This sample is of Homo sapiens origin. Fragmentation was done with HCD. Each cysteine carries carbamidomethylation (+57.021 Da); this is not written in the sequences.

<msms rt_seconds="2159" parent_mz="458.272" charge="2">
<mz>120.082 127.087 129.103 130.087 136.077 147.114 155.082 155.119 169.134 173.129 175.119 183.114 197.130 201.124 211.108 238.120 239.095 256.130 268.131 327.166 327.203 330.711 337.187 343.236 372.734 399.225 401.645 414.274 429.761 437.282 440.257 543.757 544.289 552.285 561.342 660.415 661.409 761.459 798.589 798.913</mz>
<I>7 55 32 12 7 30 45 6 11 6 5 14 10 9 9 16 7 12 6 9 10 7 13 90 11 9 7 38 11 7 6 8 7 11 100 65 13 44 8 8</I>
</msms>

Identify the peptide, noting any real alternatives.
GPTVFAPVK [99%]

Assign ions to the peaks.
147.114 y1, 343.236 y3, 414.274 y4, 561.342 y5, 660.415 y6, 330.711 y6²⁺, 761.459 y7, 429.761 y8²⁺, 155.082 b2, 256.130 b3, 129.103 y1-H2O, 130.087 y1-NH3, 238.120 b3-H2O, 337.187 b4-H2O, 127.087 a2, 169.134 internal-PV-CO, 173.129 internal-TV-CO, 183.114 internal-TV-H2O, 197.130 internal-PV, 201.124 internal-TV, 120.082 immonium F

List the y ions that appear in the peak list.
y1, y3, y4, y5, y6, y7 and y8.

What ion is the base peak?
m/z 561.342 is y5: the last 5 residues (FAPVK), charge 1+.

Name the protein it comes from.
Putative protein PLEKHA9 (PLEKHA8P1, O95397), residues 234 to 242; number of other genes with the same peptide: 1.

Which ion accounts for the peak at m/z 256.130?
Ion b3 is the peak at m/z 256.130: the first 3 residues (GPT), charge 1+.